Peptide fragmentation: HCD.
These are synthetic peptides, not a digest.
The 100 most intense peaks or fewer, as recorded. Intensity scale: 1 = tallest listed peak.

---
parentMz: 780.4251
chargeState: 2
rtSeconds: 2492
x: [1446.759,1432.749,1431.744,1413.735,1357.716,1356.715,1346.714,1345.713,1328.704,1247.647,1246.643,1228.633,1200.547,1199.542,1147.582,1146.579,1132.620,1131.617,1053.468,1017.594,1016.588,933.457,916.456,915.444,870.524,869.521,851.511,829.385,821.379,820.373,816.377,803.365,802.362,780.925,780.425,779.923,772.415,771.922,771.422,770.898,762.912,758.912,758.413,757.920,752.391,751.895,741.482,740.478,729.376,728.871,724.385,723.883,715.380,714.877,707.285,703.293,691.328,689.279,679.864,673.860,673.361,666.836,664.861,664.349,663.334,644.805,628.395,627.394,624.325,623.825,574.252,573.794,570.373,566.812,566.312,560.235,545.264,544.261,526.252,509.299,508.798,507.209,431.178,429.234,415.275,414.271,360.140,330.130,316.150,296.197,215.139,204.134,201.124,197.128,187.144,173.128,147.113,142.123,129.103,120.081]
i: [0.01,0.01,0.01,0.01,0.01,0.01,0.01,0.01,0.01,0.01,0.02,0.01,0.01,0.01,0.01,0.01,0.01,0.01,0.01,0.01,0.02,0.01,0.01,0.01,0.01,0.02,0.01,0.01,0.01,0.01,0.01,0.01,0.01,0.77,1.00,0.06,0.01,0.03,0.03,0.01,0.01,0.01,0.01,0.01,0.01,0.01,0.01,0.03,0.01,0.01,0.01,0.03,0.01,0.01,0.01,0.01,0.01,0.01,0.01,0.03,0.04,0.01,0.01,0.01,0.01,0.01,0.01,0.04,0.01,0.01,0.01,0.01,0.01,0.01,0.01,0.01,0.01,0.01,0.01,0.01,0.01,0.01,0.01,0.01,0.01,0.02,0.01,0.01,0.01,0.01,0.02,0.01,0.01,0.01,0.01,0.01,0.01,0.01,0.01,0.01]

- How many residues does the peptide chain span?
  Length: 14 residues.

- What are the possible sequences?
    LTVDDFEIGRPLGK, 0.99

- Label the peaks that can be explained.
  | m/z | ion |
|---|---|
| 120.081 | imm(F) |
| 129.103 | y1-H2O+ |
| 147.113 | y1+ |
| 173.128 | int TV-CO |
| 187.144 | a2+ |
| 197.128 | b2-H2O+ |
| 201.124 | int TV |
| 204.134 | y2+ |
| 215.139 | b2+ |
| 296.197 | b3-H2O+ |
| 316.150 | int TVD |
| 330.130 | int VDD |
| 414.271 | y4+ |
| 415.275 | y4+ isotope |
| 429.234 | b4+ |
| 431.178 | int TVDD |
| 508.798 | y9++ |
| 509.299 | y9++ isotope |
| 526.252 | b5-H2O+ |
| 544.261 | b5+ |
| 545.264 | b5+ isotope |
| 566.312 | y10++ |
| 566.812 | y10++ isotope |
| 570.373 | y5+ |
| 573.794 | b10++ |
| 623.825 | y11++ |
| 624.325 | y11++ isotope |
| 627.394 | y6+ |
| 628.395 | y6+ isotope |
| 663.334 | a6+ |
| 664.349 | y12-H2O++ |
| 673.361 | y12++ |
| 673.860 | y12++ isotope |
| 691.328 | b6+ |
| 714.877 | y13-H2O++ |
| 715.380 | y13-H2O++ isotope |
| 723.883 | y13++ |
| 724.385 | y13++ isotope |
| 740.478 | y7+ |
| 741.482 | y7+ isotope |
| 771.422 | p-H2O++ |
| 771.922 | p-H2O++ isotope |
| 780.425 | p++ |
| 780.925 | p++ isotope |
| 802.362 | b7-H2O+ |
| 803.365 | b7-H2O+ isotope |
| 820.373 | b7+ |
| 821.379 | b7+ isotope |
| 851.511 | y8-H2O+ |
| 869.521 | y8+ |
| 870.524 | y8+ isotope |
| 915.444 | b8-H2O+ |
| 916.456 | b8-H2O+ isotope |
| 933.457 | b8+ |
| 1016.588 | y9+ |
| 1017.594 | y9+ isotope |
| 1131.617 | y10+ |
| 1132.620 | y10+ isotope |
| 1146.579 | b10+ |
| 1147.582 | b10+ isotope |
| 1228.633 | y11-H2O+ |
| 1246.643 | y11+ |
| 1247.647 | y11+ isotope |
| 1345.713 | y12+ |
| 1346.714 | y12+ isotope |
| 1356.715 | b12+ |
| 1357.716 | b12+ isotope |
| 1413.735 | b13+ |
| 1446.759 | y13+ |

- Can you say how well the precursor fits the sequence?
  That is an error of +0.1 ppm, since the calculated m/z is 780.4250.

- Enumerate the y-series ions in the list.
  y1, y2, y4, y5, y6, y7, y8, y9, y10, y11, y12 and y13.

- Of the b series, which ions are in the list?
  b2, b4, b5, b6, b7, b8, b10, b12 and b13.